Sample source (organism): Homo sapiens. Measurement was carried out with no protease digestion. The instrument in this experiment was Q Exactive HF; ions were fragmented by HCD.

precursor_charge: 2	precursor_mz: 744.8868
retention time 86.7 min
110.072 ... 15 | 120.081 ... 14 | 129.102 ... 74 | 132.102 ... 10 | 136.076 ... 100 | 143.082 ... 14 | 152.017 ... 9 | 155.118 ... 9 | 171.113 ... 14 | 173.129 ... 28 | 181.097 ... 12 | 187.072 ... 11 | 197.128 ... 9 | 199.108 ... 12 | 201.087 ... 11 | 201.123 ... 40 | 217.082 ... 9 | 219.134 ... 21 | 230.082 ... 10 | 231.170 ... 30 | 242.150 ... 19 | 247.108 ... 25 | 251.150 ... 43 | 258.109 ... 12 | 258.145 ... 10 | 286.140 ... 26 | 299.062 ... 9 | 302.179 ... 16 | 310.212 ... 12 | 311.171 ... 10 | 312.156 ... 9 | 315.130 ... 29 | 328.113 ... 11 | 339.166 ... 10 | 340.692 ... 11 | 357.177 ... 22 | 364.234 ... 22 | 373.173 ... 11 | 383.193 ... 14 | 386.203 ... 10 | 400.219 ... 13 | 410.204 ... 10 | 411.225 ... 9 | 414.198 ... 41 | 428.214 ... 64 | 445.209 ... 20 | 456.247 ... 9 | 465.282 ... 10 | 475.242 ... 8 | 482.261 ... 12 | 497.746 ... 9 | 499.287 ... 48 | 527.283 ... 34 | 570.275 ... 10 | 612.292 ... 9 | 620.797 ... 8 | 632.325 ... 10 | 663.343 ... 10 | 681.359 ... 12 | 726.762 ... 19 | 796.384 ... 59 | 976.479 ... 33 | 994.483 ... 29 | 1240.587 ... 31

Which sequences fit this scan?
LHITSEDPTYTVL (prob. 99%)

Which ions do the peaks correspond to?
Imm-H (110.072), y1 (132.102), Imm-Y (136.076), y2 (231.170), b2 (251.150), b3 (364.234), b4 (465.282), b9 2+ (497.746), b10-H2O 2+ (570.275), b11-H2O 2+ (620.797), b6-H2O (663.343), b6 (681.359), b7 (796.384), b9-H2O (976.479), b9 (994.483), b11-H2O (1240.587)

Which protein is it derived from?
Protein FAM43A (FAM43A, Q8N2R8), residues 61 to 73.

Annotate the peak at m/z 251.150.
Peak at m/z 251.150, assigned b2: the first 2 residues (LH), charge 1+.

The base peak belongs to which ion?
Ion: Imm-Y. m/z: 136.076. Corresponds to the immonium ion of tyrosine.

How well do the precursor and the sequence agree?
Theoretical m/z 744.8827; mass error +5.6 ppm.